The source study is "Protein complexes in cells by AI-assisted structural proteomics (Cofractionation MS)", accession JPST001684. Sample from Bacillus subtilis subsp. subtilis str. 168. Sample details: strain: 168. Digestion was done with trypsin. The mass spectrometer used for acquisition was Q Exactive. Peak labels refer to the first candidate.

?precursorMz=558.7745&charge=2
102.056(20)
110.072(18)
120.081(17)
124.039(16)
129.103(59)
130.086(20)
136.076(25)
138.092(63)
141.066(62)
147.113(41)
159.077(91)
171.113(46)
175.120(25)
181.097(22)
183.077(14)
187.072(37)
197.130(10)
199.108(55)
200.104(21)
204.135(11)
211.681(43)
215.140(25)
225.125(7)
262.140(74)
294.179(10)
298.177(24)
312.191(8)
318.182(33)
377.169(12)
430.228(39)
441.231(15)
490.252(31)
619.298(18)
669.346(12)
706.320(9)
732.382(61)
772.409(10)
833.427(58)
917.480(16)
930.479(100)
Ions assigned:
m/z 102.056: E immonium
m/z 129.103: y1-H2O
m/z 130.086: y1-NH3
m/z 147.113: y1
m/z 159.077: a2
m/z 171.113: int. PT-CO
m/z 181.097: int. PT-H2O
m/z 187.072: b2
m/z 197.130: int. TL-H2O
m/z 199.108: int. PT
m/z 215.140: int. TL
m/z 262.140: y2
m/z 312.191: int. PTL
m/z 377.169: y3
m/z 490.252: y4
m/z 619.298: y5
m/z 669.346: int. PTLELN[Deamidated]
m/z 732.382: y6
m/z 833.427: y7
m/z 930.479: y8
Top hit: GEPTLELN[Deamidated]DK
Posterior probability: 99%
PTMs: deamidation on N8 | Chemical formula: C47H77N11O20 | Precursor error: -0.2 ppm | Intensity explained: 63% | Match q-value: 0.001 | Order taken from the database: G1-E2